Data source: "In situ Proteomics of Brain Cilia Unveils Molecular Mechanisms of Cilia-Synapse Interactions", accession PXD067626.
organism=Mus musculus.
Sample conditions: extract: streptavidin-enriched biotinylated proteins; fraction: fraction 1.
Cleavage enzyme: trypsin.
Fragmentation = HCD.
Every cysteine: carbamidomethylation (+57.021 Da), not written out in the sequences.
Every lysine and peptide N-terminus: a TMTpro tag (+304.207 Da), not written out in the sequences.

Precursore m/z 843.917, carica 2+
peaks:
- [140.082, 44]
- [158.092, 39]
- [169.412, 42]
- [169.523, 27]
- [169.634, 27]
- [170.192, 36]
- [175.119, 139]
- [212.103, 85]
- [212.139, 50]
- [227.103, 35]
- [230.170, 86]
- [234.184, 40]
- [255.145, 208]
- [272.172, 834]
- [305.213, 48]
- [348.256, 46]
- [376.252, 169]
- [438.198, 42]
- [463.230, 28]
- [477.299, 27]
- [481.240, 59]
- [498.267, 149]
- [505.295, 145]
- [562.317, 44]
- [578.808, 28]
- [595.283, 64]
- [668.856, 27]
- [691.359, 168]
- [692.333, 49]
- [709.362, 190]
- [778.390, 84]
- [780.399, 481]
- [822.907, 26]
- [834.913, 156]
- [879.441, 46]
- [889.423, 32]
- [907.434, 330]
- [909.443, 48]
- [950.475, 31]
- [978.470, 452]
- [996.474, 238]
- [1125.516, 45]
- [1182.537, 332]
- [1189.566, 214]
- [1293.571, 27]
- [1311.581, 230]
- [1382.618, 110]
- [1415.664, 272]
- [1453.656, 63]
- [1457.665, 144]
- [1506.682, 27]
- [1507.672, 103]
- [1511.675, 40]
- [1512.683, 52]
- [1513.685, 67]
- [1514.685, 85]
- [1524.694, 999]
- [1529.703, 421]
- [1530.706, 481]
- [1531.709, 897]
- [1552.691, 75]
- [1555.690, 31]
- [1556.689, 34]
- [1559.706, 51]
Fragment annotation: 175.119 y1, 272.172 y2, 498.267 y4, 709.362 y6, 780.399 y7, 909.443 y8, 996.474 y9, 1125.516 y10, 1182.537 y11, 1311.581 y12, 376.252 b1, 505.295 b2, 562.317 b3, 691.359 b4, 778.390 b5, 907.434 b6, 978.470 b7, 1189.566 b9, 1415.664 b11, 158.092 y1-17, 255.145 y2-17, 481.240 y4-17, 595.283 y5-17, 692.333 y6-17, 1293.571 y12-18, 889.423 b6-18, 348.256 a1, 477.299 a2, 879.441 a6, 950.475 a7, 834.913 parent-18^2, 212.103 PN internal, 227.103 PE internal, 438.198 PNPE internal, 305.213 cleaved tag
Peptide call: AEGESEAPNPEPR
Assignment confidence: high
Molecular formula: C64[13C]7H112N18[15N]2O27 | Theoretical neutral mass: 1685.8181 Da | Intensity explained: 57% | Protein: Serine/arginine-rich splicing factor 4 (Srsf4, Q8VE97) | Protein positions: 424-436 | Residues whose order the peaks leave open: P8-N9, P10-E11